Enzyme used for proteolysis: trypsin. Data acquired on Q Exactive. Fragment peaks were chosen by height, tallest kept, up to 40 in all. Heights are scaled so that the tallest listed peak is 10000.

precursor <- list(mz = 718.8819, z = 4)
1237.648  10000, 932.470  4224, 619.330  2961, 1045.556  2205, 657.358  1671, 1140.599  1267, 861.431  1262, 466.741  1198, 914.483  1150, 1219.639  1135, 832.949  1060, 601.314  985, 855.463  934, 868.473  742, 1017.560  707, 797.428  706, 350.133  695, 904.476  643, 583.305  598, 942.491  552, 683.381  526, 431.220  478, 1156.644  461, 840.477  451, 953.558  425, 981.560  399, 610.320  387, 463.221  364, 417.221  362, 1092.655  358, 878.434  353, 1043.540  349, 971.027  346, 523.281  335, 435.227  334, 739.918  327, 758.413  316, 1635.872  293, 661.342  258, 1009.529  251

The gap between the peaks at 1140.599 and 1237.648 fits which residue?
The spacing comes out at 97.049. That corresponds to proline (P), residue mass 97.053.

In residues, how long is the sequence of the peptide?
Number of residues: 27.

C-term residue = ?
Residue: lysine (K).

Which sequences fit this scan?
M(ox)RPLSPYAIYADLKPPTSPTPASTGPK
Certainty: confident, 99%
Runners-up: none

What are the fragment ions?
431.220	b7++
463.221	internal IYAD
466.741	b8++
523.281	b9++
583.305	b5-H2O
601.314	b5
610.320	y13-H2O++
619.330	y13++
657.358	y7
683.381	y14++
739.918	y15++
758.413	y8
797.428	y16++
832.949	y17++
855.463	y9
861.431	b7
868.473	b8-CH4SO
904.476	a8
914.483	y18++
932.470	b8
942.491	y10
971.027	y19++
981.560	b9-CH4SO
1009.529	b18++
1017.560	a9
1043.540	y11
1045.556	b9
1140.599	y12
1219.639	y13-H2O
1237.648	y13
1635.872	b14

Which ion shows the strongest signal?
m/z 1237.648: y13, the last 13 residues (PPTSPTPASTGPK), charge 1+.

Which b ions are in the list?
b5, b7, b8, b9, b14 and b18.

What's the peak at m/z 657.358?
The ion at m/z 657.358 is y7, corresponding to the last 7 residues (PASTGPK), charge 1+.

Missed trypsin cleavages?
No missed cleavages.